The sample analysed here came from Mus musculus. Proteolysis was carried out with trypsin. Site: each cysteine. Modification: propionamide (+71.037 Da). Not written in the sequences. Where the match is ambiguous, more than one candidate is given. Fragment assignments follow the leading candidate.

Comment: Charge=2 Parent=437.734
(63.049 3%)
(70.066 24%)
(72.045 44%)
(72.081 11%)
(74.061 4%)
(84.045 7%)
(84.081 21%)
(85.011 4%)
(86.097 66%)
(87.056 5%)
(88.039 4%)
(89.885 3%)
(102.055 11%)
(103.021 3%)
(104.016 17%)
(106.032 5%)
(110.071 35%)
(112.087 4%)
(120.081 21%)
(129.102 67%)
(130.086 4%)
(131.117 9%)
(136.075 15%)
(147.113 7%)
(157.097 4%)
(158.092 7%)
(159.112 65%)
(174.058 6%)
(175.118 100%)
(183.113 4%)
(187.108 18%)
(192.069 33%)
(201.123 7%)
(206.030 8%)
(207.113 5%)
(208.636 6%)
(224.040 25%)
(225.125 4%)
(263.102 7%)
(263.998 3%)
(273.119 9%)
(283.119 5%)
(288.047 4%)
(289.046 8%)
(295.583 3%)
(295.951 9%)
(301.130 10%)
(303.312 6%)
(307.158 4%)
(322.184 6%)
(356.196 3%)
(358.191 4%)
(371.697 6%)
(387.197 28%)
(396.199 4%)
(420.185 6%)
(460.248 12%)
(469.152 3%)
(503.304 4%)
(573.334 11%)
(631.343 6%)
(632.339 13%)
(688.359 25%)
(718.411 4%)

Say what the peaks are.
175.118 [y1]; 460.248 [y4]; 573.334 [y5]; 688.359 [y6]; 187.108 [b2]; 158.092 [y1-NH3]; 356.196 [y3-NH3]; 159.112 [a2]; 70.066 [Imm-P]; 72.081 [Imm-V]; 74.061 [Imm-T]; 86.097 [Imm-L/I]; 88.039 [Imm-D]; 112.087 [Imm-R-NH3]

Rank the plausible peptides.
SVDISPTR
How sure: 90%

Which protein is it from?
FERM domain-containing protein 4A (Frmd4a, Q8BIE6), residues 675 to 682.

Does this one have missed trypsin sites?
No missed cleavages.

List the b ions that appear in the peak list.
b2.